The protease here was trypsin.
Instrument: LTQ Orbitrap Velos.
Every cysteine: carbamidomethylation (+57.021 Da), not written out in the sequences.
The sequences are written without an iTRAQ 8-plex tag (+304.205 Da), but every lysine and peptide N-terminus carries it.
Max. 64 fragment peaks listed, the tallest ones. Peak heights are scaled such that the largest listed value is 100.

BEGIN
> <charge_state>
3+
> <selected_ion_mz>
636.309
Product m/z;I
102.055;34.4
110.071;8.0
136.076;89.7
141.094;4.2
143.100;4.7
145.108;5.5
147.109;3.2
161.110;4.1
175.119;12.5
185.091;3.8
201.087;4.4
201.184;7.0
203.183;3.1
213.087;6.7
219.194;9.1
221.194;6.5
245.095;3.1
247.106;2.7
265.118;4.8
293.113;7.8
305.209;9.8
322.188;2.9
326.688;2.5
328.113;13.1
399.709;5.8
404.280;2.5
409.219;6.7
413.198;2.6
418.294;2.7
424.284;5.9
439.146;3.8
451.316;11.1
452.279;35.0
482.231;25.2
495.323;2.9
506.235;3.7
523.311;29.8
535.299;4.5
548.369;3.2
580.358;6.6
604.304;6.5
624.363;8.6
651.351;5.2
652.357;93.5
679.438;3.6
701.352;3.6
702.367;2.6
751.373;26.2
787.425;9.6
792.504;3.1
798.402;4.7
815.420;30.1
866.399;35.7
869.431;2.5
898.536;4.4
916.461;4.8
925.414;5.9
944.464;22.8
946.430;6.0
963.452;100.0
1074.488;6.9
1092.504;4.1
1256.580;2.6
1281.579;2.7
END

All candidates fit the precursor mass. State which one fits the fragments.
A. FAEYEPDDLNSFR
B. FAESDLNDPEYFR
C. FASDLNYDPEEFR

Candidate A. b and y ion matches: 13 for A, 5 for B and 4 for C.

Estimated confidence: high
Peak labels: 102.055 = immonium E | 136.076 = immonium Y | 175.119 = y1 | 185.091 = int(PD-CO) | 201.087 = int(AE) | 213.087 = int(PD) | 265.118 = int(EY-CO) | 293.113 = int(EY) | 322.188 = y2 | 328.113 = int(PDD) | 409.219 = y3 | 424.284 = a1 | 452.279 = b1 | 482.231 = y8(2+) | 495.323 = a2 | 506.235 = y4-NH3 | 523.311 = b2 | 624.363 = a3 | 652.357 = b3 | 751.373 = y6 | 787.425 = a4 | 815.420 = b4 | 866.399 = y7 | 944.464 = b5 | 946.430 = y8-NH3 | 963.452 = y8 | 1074.488 = y9-H2O | 1092.504 = y9